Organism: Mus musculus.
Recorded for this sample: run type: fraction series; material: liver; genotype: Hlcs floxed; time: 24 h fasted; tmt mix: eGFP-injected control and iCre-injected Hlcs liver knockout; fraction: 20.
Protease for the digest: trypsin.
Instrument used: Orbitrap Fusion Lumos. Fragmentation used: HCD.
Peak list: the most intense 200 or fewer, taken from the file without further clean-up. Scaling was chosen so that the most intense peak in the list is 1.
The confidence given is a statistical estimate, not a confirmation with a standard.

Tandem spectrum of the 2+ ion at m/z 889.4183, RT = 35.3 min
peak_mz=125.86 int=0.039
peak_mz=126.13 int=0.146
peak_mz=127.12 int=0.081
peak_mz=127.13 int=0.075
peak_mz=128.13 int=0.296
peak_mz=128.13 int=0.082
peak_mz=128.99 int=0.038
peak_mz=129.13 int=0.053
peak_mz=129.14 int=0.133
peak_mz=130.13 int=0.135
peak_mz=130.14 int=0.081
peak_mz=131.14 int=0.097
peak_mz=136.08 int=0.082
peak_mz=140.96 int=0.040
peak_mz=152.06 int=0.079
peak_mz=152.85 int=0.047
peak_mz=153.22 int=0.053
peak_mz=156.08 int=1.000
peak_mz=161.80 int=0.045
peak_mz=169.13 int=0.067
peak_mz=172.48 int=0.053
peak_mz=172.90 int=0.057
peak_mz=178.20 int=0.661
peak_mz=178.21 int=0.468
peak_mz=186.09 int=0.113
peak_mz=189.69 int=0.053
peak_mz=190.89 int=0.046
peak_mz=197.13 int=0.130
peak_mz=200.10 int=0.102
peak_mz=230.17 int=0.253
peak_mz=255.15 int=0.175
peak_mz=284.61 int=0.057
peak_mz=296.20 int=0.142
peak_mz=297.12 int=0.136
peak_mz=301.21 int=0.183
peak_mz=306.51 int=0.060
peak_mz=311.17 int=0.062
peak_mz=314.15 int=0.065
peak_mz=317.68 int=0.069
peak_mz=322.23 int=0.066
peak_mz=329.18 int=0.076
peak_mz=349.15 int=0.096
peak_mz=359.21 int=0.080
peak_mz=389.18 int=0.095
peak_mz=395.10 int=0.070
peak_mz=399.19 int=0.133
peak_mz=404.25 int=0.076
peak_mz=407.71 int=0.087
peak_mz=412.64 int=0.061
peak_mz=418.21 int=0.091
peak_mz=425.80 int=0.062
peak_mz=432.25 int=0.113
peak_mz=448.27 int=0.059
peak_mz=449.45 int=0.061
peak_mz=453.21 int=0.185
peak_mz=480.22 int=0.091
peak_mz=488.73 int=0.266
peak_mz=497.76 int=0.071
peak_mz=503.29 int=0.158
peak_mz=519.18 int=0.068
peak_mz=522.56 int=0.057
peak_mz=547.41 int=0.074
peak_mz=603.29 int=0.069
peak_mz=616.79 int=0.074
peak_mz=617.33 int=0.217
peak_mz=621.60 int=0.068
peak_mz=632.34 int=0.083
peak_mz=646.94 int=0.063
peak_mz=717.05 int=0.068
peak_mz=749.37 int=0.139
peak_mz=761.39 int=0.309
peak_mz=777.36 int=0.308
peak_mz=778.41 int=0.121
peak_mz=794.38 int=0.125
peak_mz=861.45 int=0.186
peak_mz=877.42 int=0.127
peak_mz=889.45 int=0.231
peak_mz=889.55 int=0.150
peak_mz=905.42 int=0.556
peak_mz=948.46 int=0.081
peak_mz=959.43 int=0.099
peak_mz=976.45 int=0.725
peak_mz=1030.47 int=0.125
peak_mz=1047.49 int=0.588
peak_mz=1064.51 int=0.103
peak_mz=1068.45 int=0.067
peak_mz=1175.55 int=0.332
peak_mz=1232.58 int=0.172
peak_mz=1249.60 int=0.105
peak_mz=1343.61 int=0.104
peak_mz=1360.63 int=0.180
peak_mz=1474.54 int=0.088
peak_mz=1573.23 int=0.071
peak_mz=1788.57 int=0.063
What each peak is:
126.13  tag reporter
127.12  tag reporter
127.13  tag reporter
128.13  tag reporter
128.13  tag reporter
129.13  tag reporter
129.14  tag reporter
130.13  tag reporter
130.14  tag reporter
131.14  tag reporter
136.08  Y immonium
156.08  y1
186.09  int AN
200.10  int QA
230.17  whole tag
255.15  y2
301.21  b1
314.15  int QGQ
349.15  int GQY
404.25  a2
418.21  y3
432.25  b2
503.29  b3
603.29  y5
617.33  b4
749.37  a5
777.36  b5
877.42  a6
905.42  b6
948.46  a7
959.43  b7-NH3
976.45  b7
1030.47  b8-NH3
1047.49  b8
1175.55  b9
1232.58  b10
1343.61  b11-NH3
1360.63  b11
Peptide call: [TMT6plex]-AMANC[Carbamidomethyl]QAAQGQYVH - confident
Chemical formula: C71[13C]4H117N22[15N]O23S2
Calculated monoisotopic mass: 1776.8239 Da
Error: -1.0 ppm
Bonds covered: 13 of 13
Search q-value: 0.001
Source protein: Fructose-bisphosphate aldolase B (Aldob, Q91Y97)
Position in protein: 332-345
Species: Mus musculus
Observed mass: 1776.822 Da